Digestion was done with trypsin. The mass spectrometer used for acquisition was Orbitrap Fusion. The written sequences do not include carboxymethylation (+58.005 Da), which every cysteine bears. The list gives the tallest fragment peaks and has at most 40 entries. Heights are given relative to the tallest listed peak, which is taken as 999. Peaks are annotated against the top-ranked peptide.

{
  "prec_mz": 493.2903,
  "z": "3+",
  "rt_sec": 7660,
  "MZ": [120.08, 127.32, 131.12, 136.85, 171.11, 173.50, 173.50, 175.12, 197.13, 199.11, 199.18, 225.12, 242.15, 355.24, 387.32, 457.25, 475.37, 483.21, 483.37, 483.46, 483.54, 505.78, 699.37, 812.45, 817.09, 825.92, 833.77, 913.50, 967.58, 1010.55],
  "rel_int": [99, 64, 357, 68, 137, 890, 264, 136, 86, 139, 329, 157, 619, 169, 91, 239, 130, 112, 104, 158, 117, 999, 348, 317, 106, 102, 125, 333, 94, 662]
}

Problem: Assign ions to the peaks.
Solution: 171.11 int PT-CO, 175.12 y(1), 199.11 int PT, 225.12 b(2)-NH3, 242.15 b(2), 355.24 b(3), 457.25 y(7)(2+), 505.78 y(8)(2+), 699.37 y(5), 812.45 y(6), 913.50 y(7), 1010.55 y(8)

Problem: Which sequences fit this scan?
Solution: LQIIPTLCHLLR
Confidence in the match: secure

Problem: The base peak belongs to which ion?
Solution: Peak at m/z 505.78, assigned y(8)(2+): the last 8 residues (PTLCHLLR), charge 2+.